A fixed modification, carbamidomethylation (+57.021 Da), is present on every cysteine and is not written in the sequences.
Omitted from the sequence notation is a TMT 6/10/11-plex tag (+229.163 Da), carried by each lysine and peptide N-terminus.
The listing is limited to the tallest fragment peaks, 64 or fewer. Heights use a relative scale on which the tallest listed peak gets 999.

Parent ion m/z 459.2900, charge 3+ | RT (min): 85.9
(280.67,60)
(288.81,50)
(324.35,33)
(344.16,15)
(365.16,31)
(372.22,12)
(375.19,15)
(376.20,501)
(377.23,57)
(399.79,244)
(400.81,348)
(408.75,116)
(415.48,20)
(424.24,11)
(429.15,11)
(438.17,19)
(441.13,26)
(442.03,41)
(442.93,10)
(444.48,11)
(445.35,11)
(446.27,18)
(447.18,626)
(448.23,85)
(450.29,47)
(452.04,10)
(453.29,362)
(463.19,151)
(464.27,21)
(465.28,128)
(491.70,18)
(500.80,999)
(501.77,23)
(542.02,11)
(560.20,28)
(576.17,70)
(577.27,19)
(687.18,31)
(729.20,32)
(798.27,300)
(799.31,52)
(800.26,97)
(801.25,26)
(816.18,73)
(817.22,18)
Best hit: VTADISLAK
Probability: 0.75
Alternatives: DGATLILSK (0.15)
Fragment assignments (first sequence): [(280.67, "y3²⁺"), (324.35, "y4²⁺"), (365.16, "b5²⁺"), (376.20, "y1"), (377.23, "y1 isotope"), (399.79, "b6-H2O²⁺"), (408.75, "b6²⁺"), (447.18, "y2"), (448.23, "y2 isotope"), (453.29, "precursor-H2O³⁺"), (465.28, "b7²⁺"), (500.80, "b8²⁺"), (560.20, "y3"), (729.20, "b5"), (798.27, "b6-H2O"), (799.31, "b6-H2O isotope"), (816.18, "b6"), (817.22, "b6 isotope")]

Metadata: Species sampled: Mus musculus. Peptides were generated by digestion with trypsin. The peptide ions were fragmented by CID. Fragment m/z values are accurate only to about 0.5.